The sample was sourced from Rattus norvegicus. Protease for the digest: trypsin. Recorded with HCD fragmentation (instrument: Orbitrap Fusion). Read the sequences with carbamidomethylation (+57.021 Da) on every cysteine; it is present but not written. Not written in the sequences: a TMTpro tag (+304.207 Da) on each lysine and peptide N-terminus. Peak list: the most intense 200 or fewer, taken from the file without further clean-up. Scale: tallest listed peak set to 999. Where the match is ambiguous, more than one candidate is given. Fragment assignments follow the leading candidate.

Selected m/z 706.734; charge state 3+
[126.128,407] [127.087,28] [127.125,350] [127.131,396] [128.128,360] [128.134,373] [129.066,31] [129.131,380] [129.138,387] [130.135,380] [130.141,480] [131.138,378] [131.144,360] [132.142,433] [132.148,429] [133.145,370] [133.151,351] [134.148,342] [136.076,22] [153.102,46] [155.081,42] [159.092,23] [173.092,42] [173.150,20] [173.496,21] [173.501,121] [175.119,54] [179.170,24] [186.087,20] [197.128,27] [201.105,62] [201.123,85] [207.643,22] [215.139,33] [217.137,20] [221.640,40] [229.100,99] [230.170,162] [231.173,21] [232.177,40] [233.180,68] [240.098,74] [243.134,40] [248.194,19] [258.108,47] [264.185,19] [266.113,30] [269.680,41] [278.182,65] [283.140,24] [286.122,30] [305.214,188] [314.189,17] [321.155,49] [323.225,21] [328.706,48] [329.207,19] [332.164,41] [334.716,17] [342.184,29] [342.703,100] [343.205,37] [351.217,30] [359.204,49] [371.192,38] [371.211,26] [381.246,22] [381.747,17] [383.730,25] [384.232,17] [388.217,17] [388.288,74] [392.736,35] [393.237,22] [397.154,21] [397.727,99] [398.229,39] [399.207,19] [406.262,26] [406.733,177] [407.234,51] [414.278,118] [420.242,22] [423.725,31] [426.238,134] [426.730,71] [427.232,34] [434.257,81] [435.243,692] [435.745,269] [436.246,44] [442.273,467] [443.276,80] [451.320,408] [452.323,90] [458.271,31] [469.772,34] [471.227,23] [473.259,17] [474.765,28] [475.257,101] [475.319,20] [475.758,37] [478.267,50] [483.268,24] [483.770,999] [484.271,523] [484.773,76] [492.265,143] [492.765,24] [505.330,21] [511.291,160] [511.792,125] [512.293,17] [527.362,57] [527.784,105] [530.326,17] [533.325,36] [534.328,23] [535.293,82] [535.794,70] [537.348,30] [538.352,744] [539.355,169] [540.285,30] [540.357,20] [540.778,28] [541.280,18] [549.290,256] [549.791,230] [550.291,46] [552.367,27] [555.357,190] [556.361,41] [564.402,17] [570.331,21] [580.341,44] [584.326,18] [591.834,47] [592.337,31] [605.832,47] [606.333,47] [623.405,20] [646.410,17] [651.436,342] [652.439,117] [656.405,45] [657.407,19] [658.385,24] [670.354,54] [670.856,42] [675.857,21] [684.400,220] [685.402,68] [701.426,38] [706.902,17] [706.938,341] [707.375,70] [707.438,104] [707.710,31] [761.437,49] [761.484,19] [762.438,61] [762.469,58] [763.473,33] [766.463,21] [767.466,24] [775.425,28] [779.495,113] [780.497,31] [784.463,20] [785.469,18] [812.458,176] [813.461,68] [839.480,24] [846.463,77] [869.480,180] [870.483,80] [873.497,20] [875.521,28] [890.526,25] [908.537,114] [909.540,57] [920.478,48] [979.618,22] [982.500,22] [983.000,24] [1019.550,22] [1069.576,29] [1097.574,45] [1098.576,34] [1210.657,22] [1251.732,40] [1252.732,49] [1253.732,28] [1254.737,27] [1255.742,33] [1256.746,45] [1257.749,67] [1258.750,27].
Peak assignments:
y1 +K 451.320
y2 +S 538.352
y2(2+) 269.680
y3 +L 651.436
y4 +Q 779.495
y5 +E 908.537
b1 +H 442.273
b1(2+) 221.640
b2 +L 555.357
b2(2+) 278.182
b3 +E 684.400
b3(2+) 342.703
b4 +Q 812.458
b4(2+) 406.733
b5 +G 869.480
b5(2+) 435.243
b6(2+) +P 483.770
b7 +M 1097.574
b7(2+) 549.290
b8 +I 1210.657
b8(2+) 605.832
b9(2+) +E 670.354
y4-H2O 761.484
y4-NH3 762.469
y4-H2O(2+) 381.246
y5-H2O 890.526
b2-H2O 537.348
b4-H2O(2+) 397.727
b5-H2O(2+) 426.238
b5-NH3(2+) 426.730
b6-H2O(2+) 474.765
b6-NH3(2+) 475.257
b7-H2O(2+) 540.285
b7-NH3(2+) 540.778
a1 414.278
a2 527.362
a3 656.405
a4 784.463
a7 1069.576
int. GP-CO 127.087
int. GP 155.081
int. QG 186.087
int. PM-CO 201.105
int. LS 201.123
int. LE-CO 215.139
int. PM 229.100
int. EQ-H2O 240.098
int. LE 243.134
int. EQ 258.108
int. QGP 283.140
int. GPM 286.122
int. PMI 342.184
int. LEQ 371.192
int. GPMI 399.207
int. PMIE 471.227
tag ion 305.214
reporter ion 126.128
reporter ion 127.125
reporter ion 127.131
reporter ion 128.128
reporter ion 128.134
reporter ion 129.131
reporter ion 129.138
reporter ion 130.135
reporter ion 130.141
reporter ion 131.138
reporter ion 131.144
reporter ion 132.142
reporter ion 132.148
reporter ion 133.145
reporter ion 133.151
reporter ion 134.148
b3(2+) 13C 343.205
y4-H2O(2+) 13C 381.747
b4-H2O(2+) 13C 398.229
b4(2+) 13C 407.234
b5-NH3(2+) 13C 427.232
b5(2+) 13C 435.745
b5(2+) 13C2 436.246
b1 13C 443.276
y1 13C 452.323
b6-NH3(2+) 13C 475.758
b6(2+) 13C 484.271
b6(2+) 13C2 484.773
y2 13C 539.355
y2 13C2 540.357
b7-NH3(2+) 13C 541.280
b7(2+) 13C 549.791
b7(2+) 13C2 550.291
b2 13C 556.361
b8(2+) 13C 606.333
y3 13C 652.439
a3 13C 657.407
b9(2+) 13C 670.856
b3 13C 685.402
y4-NH3 13C 763.473
y4 13C 780.497
a4 13C 785.469
b4 13C 813.461
b5 13C 870.483
y5 13C 909.540
b7 13C 1098.576
Candidate: HLEQGPMIEQLSK, 99%
Modifications: only the fixed ones
Intensity explained: 79%
Bond coverage: 12 of 12
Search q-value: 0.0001
Measured neutral mass: 2117.180 Da
Order not fixed by the main ion series: none